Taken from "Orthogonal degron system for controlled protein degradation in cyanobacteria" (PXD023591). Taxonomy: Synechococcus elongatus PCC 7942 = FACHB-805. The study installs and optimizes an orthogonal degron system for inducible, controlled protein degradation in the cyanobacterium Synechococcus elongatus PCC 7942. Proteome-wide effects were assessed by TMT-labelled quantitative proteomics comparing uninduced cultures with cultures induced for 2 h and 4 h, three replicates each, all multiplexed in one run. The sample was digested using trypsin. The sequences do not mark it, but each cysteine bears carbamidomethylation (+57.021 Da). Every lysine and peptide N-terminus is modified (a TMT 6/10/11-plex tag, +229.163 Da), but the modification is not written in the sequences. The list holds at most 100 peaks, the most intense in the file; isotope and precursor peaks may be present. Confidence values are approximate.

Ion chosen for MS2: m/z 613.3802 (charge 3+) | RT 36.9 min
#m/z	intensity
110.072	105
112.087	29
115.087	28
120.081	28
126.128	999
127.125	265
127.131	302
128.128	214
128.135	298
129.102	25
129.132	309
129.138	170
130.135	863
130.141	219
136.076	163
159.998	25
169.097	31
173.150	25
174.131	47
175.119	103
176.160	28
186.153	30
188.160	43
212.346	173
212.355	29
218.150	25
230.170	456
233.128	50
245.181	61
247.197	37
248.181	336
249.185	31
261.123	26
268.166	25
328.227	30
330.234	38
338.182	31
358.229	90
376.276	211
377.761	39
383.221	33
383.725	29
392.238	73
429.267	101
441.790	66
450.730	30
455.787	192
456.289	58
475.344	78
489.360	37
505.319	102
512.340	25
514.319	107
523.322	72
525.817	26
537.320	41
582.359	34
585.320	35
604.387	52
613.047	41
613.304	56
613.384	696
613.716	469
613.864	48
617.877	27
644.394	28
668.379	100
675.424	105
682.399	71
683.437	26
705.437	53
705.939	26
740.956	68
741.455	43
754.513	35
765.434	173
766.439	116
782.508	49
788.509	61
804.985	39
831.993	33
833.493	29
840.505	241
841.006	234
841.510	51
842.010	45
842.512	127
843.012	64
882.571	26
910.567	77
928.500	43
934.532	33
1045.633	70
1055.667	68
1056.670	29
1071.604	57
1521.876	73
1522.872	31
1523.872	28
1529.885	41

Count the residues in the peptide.
The peptide is 13 residues long.

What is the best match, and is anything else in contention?
QAPTRPAVIAEVK
Probability correct: 0.99

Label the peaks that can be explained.
112.087 imm. R-NH3, 126.128 reporter, 127.125 reporter, 127.131 reporter, 128.128 reporter, 128.135 reporter, 129.132 reporter, 129.138 reporter, 130.135 reporter, 130.141 reporter, 230.170 intact tag, 268.166 PAV internal, 330.234 a1, 358.229 b1, 376.276 y1, 392.238 b5^2, 429.267 b2, 475.344 y2, 525.817 b8^2, 582.359 b9^2, 604.387 y3, 613.384 precursor^3, 613.716 precursor^3+i, 617.877 b10^2, 675.424 y4, 682.399 b11^2, 705.437 y11^2, 705.939 y11^2+i, 740.956 y12^2, 741.455 y12^2+i, 788.509 y5, 934.532 b7-NH3, 1055.667 y8, 1056.670 y8+i

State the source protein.
Indole-3-glycerol phosphate synthase (trpC, Q8KPR4), residues 75 to 87.